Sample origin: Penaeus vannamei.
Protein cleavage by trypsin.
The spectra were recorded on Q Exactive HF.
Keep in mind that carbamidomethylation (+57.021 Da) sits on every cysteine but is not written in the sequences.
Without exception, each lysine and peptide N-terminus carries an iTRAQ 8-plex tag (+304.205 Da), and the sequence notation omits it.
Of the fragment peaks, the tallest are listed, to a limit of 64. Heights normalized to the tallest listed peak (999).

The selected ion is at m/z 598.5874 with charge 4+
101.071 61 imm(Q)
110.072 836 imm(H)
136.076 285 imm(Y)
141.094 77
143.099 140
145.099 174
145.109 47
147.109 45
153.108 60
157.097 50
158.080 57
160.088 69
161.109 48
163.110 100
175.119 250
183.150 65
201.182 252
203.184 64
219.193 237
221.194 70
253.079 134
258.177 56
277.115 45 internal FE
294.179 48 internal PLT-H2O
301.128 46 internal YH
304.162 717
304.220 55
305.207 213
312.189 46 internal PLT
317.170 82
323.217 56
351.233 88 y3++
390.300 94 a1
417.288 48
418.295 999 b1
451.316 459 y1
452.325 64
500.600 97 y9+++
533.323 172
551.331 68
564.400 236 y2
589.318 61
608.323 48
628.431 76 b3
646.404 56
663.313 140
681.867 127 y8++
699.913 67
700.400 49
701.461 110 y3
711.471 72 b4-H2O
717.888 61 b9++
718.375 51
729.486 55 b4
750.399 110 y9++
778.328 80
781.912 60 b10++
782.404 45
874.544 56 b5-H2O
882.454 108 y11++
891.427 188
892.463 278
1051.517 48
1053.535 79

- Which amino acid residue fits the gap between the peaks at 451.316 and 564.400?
  The two peaks differ by 113.084; this matches leucine or isoleucine (L/I), residue mass 113.084.

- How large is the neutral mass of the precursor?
  It comes to 2390.320 Da, via (m/z − 1.00728) × 4.

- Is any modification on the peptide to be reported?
  No, none.

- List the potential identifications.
  IPLTYHFEEQQHLK
Confidence: near certain

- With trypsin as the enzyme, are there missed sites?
  Zero missed sites.